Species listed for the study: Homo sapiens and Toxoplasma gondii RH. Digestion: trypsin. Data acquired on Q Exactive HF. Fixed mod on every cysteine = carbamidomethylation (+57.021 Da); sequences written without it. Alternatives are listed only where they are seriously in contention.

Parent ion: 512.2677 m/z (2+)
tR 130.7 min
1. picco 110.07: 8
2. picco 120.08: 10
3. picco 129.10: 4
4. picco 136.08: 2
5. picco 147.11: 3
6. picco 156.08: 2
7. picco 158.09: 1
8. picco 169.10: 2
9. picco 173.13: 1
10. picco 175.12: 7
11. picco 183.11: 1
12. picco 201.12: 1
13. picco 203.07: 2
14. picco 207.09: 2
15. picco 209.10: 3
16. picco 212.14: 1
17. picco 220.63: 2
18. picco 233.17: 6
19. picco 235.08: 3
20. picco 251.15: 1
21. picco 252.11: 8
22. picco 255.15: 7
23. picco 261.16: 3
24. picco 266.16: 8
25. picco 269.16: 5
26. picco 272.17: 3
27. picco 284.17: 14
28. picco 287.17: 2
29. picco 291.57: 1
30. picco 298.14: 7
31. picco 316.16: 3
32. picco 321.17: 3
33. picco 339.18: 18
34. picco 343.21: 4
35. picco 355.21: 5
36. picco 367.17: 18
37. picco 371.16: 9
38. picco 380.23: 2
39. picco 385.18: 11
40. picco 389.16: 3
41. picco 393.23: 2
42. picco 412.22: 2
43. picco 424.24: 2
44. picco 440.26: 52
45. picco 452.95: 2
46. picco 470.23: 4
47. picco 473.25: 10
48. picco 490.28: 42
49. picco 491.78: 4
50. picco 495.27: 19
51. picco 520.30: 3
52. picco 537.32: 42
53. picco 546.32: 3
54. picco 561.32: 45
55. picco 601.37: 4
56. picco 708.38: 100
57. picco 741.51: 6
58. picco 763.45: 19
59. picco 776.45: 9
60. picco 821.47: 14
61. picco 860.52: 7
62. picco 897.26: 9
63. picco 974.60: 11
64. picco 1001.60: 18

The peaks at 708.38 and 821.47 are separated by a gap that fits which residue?
For a gap of 113.09, the match is leucine or isoleucine (L/I), with residue mass 113.08.

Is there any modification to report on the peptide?
No reportable modification.

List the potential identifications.
DSLFAPAFR
Est. probability: 0.99

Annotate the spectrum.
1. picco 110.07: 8 unknown
2. picco 120.08: 10 immonium F
3. picco 129.10: 4 unknown
4. picco 136.08: 2 unknown
5. picco 147.11: 3 unknown
6. picco 156.08: 2 unknown
7. picco 158.09: 1 y(1)-NH3
8. picco 169.10: 2 unknown
9. picco 173.13: 1 unknown
10. picco 175.12: 7 y(1)
11. picco 183.11: 1 unknown
12. picco 201.12: 1 unknown
13. picco 203.07: 2 b(2)
14. picco 207.09: 2 unknown
15. picco 209.10: 3 unknown
16. picco 212.14: 1 unknown
17. picco 220.63: 2 unknown
18. picco 233.17: 6 unknown
19. picco 235.08: 3 unknown
20. picco 251.15: 1 unknown
21. picco 252.11: 8 unknown
22. picco 255.15: 7 unknown
23. picco 261.16: 3 unknown
24. picco 266.16: 8 unknown
25. picco 269.16: 5 unknown
26. picco 272.17: 3 unknown
27. picco 284.17: 14 unknown
28. picco 287.17: 2 unknown
29. picco 291.57: 1 unknown
30. picco 298.14: 7 b(3)-H2O
31. picco 316.16: 3 unknown
32. picco 321.17: 3 unknown
33. picco 339.18: 18 unknown
34. picco 343.21: 4 unknown
35. picco 355.21: 5 unknown
36. picco 367.17: 18 unknown
37. picco 371.16: 9 unknown
38. picco 380.23: 2 unknown
39. picco 385.18: 11 unknown
40. picco 389.16: 3 unknown
41. picco 393.23: 2 unknown
42. picco 412.22: 2 unknown
43. picco 424.24: 2 unknown
44. picco 440.26: 52 unknown
45. picco 452.95: 2 unknown
46. picco 470.23: 4 unknown
47. picco 473.25: 10 y(4)-NH3
48. picco 490.28: 42 y(4)
49. picco 491.78: 4 unknown
50. picco 495.27: 19 unknown
51. picco 520.30: 3 unknown
52. picco 537.32: 42 unknown
53. picco 546.32: 3 unknown
54. picco 561.32: 45 y(5)
55. picco 601.37: 4 unknown
56. picco 708.38: 100 y(6)
57. picco 741.51: 6 unknown
58. picco 763.45: 19 unknown
59. picco 776.45: 9 unknown
60. picco 821.47: 14 y(7)
61. picco 860.52: 7 unknown
62. picco 897.26: 9 unknown
63. picco 974.60: 11 unknown
64. picco 1001.60: 18 unknown

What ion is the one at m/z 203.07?
That's b(2) at m/z 203.07, in other words the first 2 residues (DS), charge 1+.

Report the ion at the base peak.
m/z 708.38: y(6), the last 6 residues (FAPAFR), charge 1+.

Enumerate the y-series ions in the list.
y1, y4, y5, y6 and y7.